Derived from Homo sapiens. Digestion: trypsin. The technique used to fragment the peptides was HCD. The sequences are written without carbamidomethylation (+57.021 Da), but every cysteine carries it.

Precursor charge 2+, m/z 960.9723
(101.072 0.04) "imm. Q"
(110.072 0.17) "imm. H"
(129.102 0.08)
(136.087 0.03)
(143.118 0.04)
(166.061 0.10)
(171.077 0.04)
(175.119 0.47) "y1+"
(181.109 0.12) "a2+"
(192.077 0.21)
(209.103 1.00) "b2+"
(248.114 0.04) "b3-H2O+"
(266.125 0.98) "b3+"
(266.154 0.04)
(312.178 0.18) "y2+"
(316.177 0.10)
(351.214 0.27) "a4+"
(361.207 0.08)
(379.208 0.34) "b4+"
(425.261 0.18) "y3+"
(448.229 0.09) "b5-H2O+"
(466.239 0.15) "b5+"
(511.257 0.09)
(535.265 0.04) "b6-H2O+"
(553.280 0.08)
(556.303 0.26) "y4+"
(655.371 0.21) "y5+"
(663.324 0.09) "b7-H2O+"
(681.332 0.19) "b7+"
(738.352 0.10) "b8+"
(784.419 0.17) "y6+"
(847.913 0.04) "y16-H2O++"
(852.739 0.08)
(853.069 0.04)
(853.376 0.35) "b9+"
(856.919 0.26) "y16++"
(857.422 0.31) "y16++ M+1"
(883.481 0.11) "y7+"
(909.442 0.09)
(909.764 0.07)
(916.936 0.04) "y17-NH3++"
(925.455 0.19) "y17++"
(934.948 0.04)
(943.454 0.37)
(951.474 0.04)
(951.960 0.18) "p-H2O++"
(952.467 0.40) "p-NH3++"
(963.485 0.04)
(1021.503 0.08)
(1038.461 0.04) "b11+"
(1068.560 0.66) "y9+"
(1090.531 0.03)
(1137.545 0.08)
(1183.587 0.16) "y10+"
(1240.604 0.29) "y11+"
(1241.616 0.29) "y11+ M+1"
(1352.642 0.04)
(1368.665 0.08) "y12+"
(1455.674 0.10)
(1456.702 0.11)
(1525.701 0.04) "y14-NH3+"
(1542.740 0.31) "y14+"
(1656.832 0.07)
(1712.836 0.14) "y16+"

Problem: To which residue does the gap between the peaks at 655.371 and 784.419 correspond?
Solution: The residue mass of glutamate (E) is 129.043, which matches the gap of 129.048.

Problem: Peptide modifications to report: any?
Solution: Yes, record deamidation on N9.

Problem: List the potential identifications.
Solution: AHGISSQGN(+0.98)GQVEVMLHR [99%]

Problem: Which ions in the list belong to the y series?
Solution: y1, y2, y3, y4, y5, y6, y7, y9, y10, y11, y12, y14, y16 and y17.

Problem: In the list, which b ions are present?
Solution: b2, b3, b4, b5, b7, b8, b9 and b11.

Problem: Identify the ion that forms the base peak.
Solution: The ion b2+ gives the peak at m/z 209.103; it corresponds to the first 2 residues (AH), charge 1+.